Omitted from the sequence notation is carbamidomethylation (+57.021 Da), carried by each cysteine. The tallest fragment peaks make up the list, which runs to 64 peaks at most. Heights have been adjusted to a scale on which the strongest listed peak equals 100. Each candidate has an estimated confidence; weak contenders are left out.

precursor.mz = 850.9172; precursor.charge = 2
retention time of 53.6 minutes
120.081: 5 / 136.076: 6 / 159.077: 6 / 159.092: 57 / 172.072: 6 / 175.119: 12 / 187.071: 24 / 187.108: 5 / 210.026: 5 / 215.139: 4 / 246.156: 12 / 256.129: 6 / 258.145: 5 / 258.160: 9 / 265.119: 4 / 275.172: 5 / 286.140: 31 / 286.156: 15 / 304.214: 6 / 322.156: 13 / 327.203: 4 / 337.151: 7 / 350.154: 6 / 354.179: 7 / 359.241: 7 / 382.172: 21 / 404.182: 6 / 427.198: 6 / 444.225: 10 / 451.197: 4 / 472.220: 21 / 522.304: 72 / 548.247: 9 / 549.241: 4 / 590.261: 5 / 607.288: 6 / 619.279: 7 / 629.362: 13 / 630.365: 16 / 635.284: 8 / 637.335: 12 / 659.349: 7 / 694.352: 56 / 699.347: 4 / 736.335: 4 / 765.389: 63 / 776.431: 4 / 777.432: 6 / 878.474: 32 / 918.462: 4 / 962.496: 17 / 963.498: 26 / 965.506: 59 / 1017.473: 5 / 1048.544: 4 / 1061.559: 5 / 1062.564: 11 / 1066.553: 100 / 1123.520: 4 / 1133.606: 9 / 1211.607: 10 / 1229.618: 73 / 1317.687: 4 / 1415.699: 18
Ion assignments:
mz,ion
175.12,y1
246.16,y2
359.24,y3
522.30,y4
637.34,y5
694.35,y6
765.39,y7
878.47,y8
965.51,y9
1066.55,y10
1229.62,y11
1415.70,y12
187.07,b2
286.14,b3
472.22,b4
635.28,b5
736.34,b6
1048.54,y10-18
1211.61,y11-18
699.35,y12-18^2+
159.08,a2
258.15,a3
444.23,a4
607.29,a5
258.16,int VW-28
265.12,int YT
286.16,int VW
451.20,int WYT
136.08,Imm-Y
159.09,Imm-W
Top candidate: GEVWYTSLAGN(deam)YIAR
Reliability: high, 99%
PTMs: deamidation on N11
Formula: C78H113N19O24
Explained intensity: 74%
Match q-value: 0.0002
Protein's organism: Synechocystis sp.

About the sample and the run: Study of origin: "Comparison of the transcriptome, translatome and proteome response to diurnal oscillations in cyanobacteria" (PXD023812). The sample was sourced from Synechocystis sp. PCC 6803 substr. GT-I. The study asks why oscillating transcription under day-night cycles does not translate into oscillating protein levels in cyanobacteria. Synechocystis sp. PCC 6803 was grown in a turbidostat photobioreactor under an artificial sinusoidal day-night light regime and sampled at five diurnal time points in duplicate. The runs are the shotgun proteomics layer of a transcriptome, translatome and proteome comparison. Recorded for this sample: strain: PCC 6803 substrain GT-I; material: cells; medium: BG-11; setting: turbidostat photobioreactor, artificial day-night light regime, 7% CO2. The protease used was trypsin. These are HCD spectra acquired on Q Exactive HF.